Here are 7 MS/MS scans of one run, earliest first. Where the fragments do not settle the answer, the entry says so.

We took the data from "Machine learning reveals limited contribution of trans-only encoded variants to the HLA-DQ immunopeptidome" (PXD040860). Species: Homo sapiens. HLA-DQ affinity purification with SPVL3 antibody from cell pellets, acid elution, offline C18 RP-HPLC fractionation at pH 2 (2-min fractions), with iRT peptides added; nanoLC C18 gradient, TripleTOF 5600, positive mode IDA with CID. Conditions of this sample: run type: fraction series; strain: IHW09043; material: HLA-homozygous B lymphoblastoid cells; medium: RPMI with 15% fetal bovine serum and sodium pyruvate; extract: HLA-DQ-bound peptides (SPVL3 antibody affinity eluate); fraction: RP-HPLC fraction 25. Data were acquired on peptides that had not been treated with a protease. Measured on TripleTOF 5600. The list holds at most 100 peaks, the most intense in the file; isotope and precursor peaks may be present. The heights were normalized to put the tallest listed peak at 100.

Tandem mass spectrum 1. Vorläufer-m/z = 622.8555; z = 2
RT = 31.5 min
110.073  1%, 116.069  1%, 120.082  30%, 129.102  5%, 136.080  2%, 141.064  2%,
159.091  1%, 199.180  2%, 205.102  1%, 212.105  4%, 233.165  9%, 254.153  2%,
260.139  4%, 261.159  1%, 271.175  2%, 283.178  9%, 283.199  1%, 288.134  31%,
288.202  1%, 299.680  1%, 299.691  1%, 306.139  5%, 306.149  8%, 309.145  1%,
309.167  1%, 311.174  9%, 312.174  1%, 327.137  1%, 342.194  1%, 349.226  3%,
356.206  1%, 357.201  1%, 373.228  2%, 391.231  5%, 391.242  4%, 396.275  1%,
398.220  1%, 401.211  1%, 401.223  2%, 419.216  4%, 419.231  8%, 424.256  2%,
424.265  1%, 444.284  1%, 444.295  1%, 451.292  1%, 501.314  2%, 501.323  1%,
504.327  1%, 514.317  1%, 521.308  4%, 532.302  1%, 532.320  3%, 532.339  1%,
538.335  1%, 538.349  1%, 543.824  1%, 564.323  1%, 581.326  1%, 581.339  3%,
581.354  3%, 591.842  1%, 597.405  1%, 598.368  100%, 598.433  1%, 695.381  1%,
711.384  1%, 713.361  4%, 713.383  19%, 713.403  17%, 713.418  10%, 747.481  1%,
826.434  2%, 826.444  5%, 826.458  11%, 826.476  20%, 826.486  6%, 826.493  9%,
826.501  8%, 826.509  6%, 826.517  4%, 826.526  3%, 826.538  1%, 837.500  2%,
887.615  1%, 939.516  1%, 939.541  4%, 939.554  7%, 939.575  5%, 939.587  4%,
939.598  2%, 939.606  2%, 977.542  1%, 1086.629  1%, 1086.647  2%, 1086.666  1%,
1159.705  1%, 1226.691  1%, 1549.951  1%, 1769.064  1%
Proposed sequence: VQLAVSDLLCAL (probable)
Modified residues: none
Molecular formula: C55H97N13O17S
Intensity explained: 41%
Fragment annotation: 288.134 = y3-H2O; 306.149 = y3; 401.223 = y4-H2O; 419.231 = y4; 532.320 = y5; 581.326 = b6-NH3; 598.368 = b6; 695.381 = b7-H2O; 713.383 = b7; 826.458 = b8; 939.554 = b9

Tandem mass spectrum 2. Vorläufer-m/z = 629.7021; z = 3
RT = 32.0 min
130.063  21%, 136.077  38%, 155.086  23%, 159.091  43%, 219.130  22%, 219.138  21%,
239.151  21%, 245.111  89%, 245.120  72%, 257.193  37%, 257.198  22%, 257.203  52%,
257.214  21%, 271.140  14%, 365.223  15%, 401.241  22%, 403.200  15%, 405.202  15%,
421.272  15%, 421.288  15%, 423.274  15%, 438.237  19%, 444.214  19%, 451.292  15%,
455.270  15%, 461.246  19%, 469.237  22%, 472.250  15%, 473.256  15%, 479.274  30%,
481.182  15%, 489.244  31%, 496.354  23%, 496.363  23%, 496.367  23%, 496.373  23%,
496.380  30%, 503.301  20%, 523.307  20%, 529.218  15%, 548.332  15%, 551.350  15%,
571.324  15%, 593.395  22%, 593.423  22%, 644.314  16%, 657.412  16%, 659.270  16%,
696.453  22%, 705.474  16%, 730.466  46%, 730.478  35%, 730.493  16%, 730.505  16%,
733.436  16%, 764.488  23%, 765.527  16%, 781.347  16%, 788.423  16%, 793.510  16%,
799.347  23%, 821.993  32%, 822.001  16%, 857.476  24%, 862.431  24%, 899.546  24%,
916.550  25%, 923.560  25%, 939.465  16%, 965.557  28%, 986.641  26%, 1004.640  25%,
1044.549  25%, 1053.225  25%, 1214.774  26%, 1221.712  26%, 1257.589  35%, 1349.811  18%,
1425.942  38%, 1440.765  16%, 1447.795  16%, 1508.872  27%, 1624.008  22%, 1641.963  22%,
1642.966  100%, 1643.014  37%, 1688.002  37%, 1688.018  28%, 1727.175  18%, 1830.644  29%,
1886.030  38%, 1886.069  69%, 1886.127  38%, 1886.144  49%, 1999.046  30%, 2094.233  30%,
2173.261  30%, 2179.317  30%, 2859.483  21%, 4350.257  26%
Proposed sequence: RLLLPHWAKVVLTDPE (confident)
Modified residues: none
Molecular formula: C89H143N23O22
Intensity explained: 19%
Fragment annotation: 159.091 = W immonium; 245.111 = y2; 496.363 = b4; 593.423 = b5; 657.412 = b11++; 730.478 = b6; 764.488 = b13++; 821.993 = b14++; 857.476 = y15-NH3++; 899.546 = b7-NH3; 916.550 = b7; 1214.774 = b10; 1642.966 = b14

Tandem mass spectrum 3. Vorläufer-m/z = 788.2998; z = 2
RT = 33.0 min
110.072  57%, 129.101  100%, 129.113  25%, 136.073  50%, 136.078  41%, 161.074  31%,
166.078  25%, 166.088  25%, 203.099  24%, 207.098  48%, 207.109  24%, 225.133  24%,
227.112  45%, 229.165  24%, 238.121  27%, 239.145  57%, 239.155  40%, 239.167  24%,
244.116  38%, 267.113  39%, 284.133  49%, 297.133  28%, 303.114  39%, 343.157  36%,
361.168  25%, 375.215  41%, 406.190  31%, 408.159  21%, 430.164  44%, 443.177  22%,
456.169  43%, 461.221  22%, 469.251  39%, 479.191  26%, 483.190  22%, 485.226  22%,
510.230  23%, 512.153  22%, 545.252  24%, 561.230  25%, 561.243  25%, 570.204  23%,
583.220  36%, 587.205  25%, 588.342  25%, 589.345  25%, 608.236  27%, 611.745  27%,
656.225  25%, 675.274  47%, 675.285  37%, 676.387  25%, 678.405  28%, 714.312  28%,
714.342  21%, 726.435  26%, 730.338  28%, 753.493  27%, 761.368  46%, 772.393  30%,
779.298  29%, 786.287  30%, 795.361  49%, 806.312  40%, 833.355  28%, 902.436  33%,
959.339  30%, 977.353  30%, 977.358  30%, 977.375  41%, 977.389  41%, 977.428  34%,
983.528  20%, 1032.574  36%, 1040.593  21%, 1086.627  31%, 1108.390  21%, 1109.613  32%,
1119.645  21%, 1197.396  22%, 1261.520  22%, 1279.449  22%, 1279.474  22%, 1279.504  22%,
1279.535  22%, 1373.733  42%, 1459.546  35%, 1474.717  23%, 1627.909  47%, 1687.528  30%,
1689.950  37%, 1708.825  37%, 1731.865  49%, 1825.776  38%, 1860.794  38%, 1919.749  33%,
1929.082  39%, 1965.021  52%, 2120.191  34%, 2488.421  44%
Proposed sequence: PGM[Oxidation]GAMGGMGGGMGGGMF (likely) or PGMGAM[Oxidation]GGMGGGMGGGMF (unlikely)
Fragment annotation (best match): 166.088 = y1; 238.121 = b3-CH4SO; 297.133 = y2; 430.164 = b5; 561.230 = b6; 675.274 = b8; 779.298 = p-H2O++; 806.312 = b9; 959.339 = b12-H2O; 977.358 = b12; 1108.390 = b13; 1261.520 = b16-H2O; 1279.474 = b16

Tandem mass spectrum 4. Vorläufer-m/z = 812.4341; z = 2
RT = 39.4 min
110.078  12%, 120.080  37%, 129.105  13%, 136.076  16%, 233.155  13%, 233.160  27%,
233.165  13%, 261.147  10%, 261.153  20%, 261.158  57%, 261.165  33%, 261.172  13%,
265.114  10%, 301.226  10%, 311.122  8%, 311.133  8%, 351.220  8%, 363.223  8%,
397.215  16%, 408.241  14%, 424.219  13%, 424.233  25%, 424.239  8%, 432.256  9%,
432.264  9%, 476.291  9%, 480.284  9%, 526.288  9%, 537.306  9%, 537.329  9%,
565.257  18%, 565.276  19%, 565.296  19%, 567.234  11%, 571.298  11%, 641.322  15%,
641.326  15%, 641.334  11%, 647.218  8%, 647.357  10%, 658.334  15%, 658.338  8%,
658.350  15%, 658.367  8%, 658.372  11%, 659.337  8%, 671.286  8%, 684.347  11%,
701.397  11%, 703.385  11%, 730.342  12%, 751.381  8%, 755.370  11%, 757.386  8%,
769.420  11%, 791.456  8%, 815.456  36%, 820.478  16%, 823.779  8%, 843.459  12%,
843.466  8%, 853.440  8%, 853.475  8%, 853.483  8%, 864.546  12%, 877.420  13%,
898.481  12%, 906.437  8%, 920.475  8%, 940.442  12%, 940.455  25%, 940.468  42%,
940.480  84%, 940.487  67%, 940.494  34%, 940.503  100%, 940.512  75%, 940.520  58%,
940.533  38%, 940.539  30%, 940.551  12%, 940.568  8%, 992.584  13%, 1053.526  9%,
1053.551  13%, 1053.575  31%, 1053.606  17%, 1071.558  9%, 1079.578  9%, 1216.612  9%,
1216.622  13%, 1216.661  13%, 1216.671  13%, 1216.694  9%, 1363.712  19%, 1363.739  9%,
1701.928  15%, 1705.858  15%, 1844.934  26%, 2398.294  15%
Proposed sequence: FLFYLPGQPEGIRS (confident)
Modified residues: none
Molecular formula: C78H114N18O20
Intensity explained: 19%
Fragment annotation: 120.080 = F immonium; 136.076 = Y immonium; 233.165 = a2; 261.158 = b2; 408.241 = b3; 432.256 = y4; 571.298 = b4; 641.326 = y6-NH3; 658.350 = y6; 751.381 = b13-NH3++; 843.459 = y8; 940.487 = y9; 1053.575 = y10; 1216.622 = y11; 1363.712 = y12

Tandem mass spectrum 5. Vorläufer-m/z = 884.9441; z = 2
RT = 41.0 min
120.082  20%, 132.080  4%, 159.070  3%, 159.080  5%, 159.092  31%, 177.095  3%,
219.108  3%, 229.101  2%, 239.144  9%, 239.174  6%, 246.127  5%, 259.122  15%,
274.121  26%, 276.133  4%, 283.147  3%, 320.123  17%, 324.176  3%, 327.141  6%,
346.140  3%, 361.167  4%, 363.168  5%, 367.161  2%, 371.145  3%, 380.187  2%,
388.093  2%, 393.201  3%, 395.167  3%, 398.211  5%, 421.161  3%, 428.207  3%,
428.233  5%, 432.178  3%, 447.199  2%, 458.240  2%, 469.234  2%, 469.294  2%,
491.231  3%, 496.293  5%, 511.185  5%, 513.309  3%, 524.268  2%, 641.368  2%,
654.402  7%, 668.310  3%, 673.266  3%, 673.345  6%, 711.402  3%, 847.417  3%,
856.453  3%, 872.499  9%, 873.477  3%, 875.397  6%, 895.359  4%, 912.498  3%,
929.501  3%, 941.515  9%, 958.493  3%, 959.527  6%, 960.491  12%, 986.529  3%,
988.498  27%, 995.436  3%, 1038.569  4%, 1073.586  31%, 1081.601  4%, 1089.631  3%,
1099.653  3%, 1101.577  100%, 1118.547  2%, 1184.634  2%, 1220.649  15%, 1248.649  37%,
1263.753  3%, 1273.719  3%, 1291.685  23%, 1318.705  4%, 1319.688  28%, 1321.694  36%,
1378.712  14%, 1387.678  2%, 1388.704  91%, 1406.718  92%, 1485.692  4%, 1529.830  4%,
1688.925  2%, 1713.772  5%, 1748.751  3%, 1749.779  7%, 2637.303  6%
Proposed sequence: DGFQPSRSIIFASWSA (confident)
Modified residues: none
Molecular formula: C81H117N21O24
Intensity explained: 72%
Fragment annotation: 120.082 = F immonium; 159.080 = y2-H2O; 159.092 = W immonium; 246.127 = int. SW-CO; 274.121 = int. SW; 276.133 = int. FQ; 320.123 = b3; 363.168 = y3; 428.233 = int. PSRS; 654.402 = int. PSRSII; 668.310 = y6; 847.417 = a8; 875.397 = b8; 960.491 = a9; 988.498 = b9; 1073.586 = a10; 1101.577 = b10; 1220.649 = a11; 1248.649 = b11; 1291.685 = a12; 1319.688 = b12; 1321.694 = y12; 1378.712 = a13; 1388.704 = b13-H2O; 1406.718 = b13

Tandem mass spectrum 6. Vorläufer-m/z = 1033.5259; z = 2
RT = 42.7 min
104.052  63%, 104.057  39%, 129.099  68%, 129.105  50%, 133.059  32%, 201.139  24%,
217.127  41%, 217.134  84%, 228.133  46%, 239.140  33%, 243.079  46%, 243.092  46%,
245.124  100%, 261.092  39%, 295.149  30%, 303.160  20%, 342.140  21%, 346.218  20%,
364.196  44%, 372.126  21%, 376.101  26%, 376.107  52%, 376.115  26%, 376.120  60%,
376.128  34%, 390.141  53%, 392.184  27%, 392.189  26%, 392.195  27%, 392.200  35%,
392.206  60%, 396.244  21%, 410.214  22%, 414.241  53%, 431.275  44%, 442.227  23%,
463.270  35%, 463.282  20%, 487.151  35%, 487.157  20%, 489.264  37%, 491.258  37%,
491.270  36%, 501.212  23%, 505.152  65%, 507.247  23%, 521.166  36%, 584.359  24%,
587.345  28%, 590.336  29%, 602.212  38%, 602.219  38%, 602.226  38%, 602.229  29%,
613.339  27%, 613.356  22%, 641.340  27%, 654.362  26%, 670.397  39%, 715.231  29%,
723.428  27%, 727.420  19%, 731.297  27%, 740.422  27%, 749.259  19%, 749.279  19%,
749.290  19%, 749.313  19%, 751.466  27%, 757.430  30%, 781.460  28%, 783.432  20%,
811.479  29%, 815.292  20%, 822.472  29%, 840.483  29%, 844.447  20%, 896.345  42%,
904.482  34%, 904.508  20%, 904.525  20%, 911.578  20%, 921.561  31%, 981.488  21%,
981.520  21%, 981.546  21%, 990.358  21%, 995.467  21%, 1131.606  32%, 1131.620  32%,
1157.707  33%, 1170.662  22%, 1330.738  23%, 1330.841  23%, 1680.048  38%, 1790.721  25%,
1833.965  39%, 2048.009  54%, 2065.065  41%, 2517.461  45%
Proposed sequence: [Acetyl]-SMEDPFFVVKGEVQKAVN (confident)
Modified residues: acetylation on the N-terminus
Molecular formula: C93H144N22O29S
Intensity explained: 25%
Fragment annotation: 104.052 = M immonium; 133.059 = y1; 243.079 = b2-H2O; 261.092 = b2; 303.160 = y3; 372.126 = b3-H2O; 376.115 = int. MED; 390.141 = b3; 392.195 = int. PFF; 414.241 = y4-NH3; 431.275 = y4; 487.151 = b4-H2O; 491.258 = int. PFFV; 505.152 = b4; 590.336 = int. PFFVV; 602.212 = b5; 641.340 = y6-NH3; 731.297 = b6-H2O; 749.279 = b6; 781.460 = y14++; 844.447 = y8; 896.345 = b7; 1170.662 = y11

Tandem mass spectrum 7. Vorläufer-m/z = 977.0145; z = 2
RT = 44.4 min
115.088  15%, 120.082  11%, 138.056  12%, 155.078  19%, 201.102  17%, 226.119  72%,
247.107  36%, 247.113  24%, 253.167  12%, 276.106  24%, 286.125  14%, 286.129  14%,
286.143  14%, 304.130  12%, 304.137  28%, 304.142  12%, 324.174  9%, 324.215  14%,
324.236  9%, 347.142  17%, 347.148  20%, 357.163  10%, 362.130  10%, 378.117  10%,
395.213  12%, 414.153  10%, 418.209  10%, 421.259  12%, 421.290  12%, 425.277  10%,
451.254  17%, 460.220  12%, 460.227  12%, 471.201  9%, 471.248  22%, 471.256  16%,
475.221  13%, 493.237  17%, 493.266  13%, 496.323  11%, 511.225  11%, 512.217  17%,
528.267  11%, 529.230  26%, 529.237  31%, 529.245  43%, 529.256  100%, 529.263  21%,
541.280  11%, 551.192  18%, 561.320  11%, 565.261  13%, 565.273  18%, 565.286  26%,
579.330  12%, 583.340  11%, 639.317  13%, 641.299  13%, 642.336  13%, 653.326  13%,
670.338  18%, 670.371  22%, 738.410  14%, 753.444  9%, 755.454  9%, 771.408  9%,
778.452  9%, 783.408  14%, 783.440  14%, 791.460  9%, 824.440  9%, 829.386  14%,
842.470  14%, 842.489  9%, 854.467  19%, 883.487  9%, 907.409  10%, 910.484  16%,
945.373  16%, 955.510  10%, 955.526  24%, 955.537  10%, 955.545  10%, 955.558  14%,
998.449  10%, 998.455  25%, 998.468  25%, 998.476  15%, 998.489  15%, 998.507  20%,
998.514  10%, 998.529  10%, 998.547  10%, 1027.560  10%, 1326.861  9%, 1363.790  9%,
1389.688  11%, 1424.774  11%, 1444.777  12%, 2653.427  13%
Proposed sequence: ATPLLM[Oxidation]QALPMGALPQGPM (probable)
Modified residues: oxidation on M6
Molecular formula: C86H145N21O24S3
Intensity explained: 15%
Fragment annotation: 155.078 = b2-H2O; 247.113 = y2; 286.125 = y3-H2O; 304.130 = y3; 496.323 = b5; 512.217 = y5-NH3; 529.245 = y5; 642.336 = y6; 771.408 = b7; 778.452 = b8-CH4SO; 824.440 = b8-H2O; 842.470 = b8; 955.526 = b9; 998.476 = y10; 1424.774 = b14